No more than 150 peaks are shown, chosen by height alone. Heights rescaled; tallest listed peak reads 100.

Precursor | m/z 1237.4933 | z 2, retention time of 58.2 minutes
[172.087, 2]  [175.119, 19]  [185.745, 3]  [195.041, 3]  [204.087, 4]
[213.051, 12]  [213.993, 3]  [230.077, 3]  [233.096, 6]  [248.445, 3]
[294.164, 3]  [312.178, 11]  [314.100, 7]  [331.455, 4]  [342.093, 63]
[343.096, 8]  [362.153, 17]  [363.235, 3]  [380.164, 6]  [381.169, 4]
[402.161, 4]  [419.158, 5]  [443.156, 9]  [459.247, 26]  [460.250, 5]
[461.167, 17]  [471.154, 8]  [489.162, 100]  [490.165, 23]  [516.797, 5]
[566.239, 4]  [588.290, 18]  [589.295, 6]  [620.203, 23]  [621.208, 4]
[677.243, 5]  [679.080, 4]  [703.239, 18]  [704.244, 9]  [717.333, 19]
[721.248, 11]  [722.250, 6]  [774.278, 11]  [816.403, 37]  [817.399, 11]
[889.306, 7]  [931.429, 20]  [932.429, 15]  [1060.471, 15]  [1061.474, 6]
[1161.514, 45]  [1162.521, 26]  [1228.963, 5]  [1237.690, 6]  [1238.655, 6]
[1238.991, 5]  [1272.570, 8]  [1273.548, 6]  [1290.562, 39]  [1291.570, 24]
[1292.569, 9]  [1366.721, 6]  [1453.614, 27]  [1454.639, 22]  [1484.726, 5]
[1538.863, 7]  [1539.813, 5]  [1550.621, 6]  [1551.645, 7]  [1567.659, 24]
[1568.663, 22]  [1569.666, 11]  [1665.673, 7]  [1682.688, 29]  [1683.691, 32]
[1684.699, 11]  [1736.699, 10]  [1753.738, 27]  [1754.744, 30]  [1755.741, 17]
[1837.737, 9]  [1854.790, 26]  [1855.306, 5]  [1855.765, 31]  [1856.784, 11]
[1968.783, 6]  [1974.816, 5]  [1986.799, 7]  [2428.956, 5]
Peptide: DN(-nh3)EFMTADNYETEDVEEFHR (70%)
Peak annotations:
* 175.119 = y1
* 195.041 = b2-H2O
* 213.051 = b2
* 230.077 = int(DN)
* 233.096 = int(MT)
* 312.178 = y2
* 314.100 = a3
* 342.093 = b3
* 343.096 = b3 isotope
* 362.153 = int(FMT-H2O)
* 380.164 = int(FMT)
* 402.161 = int(TADN)
* 419.158 = int(MTAD)
* 459.247 = y3
* 460.250 = y3 isotope
* 461.167 = a4
* 471.154 = b4-H2O
* 489.162 = b4
* 490.165 = b4 isotope
* 588.290 = y4
* 589.295 = y4 isotope
* 620.203 = b5
* 621.208 = b5 isotope
* 703.239 = b6-H2O
* 704.244 = b6-H2O isotope
* 717.333 = y5
* 721.248 = b6
* 722.250 = b6 isotope
* 774.278 = b7-H2O
* 816.403 = y6
* 817.399 = y6 isotope
* 889.306 = b8-H2O
* 931.429 = y7
* 932.429 = y7 isotope
* 1060.471 = y8
* 1061.474 = y8 isotope
* 1161.514 = y9
* 1162.521 = y9 isotope
* 1290.562 = y10
* 1291.570 = y10 isotope
* 1292.569 = y10 2nd isotope
* 1453.614 = y11
* 1567.659 = y12
* 1568.663 = y12 isotope
* 1569.666 = y12 2nd isotope
* 1665.673 = y13-NH3
* 1682.688 = y13
* 1683.691 = y13 isotope
* 1684.699 = y13 2nd isotope
* 1736.699 = y14-NH3
* 1753.738 = y14
* 1754.744 = y14 isotope
* 1755.741 = y14 2nd isotope
* 1854.790 = y15
* 1968.783 = y16-NH3

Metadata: The protein sample was treated with trypsin for digestion. MS2 fragmentation method: HCD.